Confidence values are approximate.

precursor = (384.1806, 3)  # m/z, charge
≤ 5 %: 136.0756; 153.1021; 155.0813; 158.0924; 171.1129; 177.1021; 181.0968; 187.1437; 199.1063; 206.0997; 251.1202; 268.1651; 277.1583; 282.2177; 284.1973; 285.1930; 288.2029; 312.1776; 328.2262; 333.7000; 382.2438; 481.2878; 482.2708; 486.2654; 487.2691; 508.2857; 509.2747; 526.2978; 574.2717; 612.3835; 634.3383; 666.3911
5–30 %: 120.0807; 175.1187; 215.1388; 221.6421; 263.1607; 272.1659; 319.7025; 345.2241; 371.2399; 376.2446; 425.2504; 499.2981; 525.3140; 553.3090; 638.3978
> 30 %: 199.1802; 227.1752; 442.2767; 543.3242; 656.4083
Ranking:
#1 GFEGSVFDHR 90%
Formula: C51H71N15O16
Calculated mass: 1149.5203 Da
Intensity explained: 6%
Bond coverage: 3 of 9
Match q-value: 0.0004
Protein's organism: Fervidobacterium pennivorans
Observed mass: 1149.520 Da
Order not shown by the fragments: G1-V6, F7-D8
Marked peaks: 120.0807: F immonium, 158.0924: y1-NH3+, 175.1187: y1+, 177.1021: a2+, 312.1776: y2+, 574.2717: y4+

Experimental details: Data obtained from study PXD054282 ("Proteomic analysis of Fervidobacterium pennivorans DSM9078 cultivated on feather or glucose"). The specimen is from Fervidobacterium pennivorans DSM 9078. Sample conditions: strain: DSM 9078; genome: CP003260. The protease here was trypsin. Mass spectrometer used: Orbitrap Exploris 480.